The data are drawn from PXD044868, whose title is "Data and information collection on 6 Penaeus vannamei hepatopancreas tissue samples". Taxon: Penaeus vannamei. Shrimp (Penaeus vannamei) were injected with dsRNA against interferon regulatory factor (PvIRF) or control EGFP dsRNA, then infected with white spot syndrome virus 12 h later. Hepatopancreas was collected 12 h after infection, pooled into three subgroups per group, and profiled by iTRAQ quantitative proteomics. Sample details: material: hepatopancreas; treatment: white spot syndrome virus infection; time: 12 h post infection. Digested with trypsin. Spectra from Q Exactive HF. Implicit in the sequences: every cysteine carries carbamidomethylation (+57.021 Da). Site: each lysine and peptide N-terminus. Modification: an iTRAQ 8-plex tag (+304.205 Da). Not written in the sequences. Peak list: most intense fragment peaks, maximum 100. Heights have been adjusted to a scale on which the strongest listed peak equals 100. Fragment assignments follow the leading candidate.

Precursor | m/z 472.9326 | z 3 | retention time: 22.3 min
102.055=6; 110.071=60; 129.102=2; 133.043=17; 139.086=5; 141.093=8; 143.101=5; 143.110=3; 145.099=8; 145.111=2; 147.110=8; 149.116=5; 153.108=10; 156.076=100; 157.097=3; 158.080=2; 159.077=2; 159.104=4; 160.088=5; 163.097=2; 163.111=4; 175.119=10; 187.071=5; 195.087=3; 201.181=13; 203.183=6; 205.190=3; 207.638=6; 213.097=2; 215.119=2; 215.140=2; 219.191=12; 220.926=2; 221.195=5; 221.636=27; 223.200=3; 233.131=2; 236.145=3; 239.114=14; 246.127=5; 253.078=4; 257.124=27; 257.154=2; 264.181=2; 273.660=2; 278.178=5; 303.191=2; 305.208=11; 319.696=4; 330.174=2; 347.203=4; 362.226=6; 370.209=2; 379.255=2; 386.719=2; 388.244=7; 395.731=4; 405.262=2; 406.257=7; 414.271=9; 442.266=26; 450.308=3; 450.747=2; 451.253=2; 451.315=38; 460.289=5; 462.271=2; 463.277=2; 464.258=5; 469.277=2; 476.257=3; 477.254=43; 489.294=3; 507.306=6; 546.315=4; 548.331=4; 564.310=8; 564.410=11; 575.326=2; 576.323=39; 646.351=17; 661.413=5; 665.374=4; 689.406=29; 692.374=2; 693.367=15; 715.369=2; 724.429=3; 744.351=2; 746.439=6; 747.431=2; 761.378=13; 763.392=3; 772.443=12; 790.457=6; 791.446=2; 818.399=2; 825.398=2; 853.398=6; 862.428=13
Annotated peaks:
102.06	E immonium
110.07	H immonium
175.12	y1
221.64	b1^2+
278.18	b2^2+
319.70	b3-H2O^2+
330.17	y3-NH3
347.20	y3
414.27	a1
442.27	b1
460.29	y4
646.35	y6
744.35	y7-NH3
761.38	y7
862.43	y8
First choice: HLTDGEIATR (prob. 80%); TTGECLK (prob. 5%)
More than one peptide fits the precursor and some of the fragments.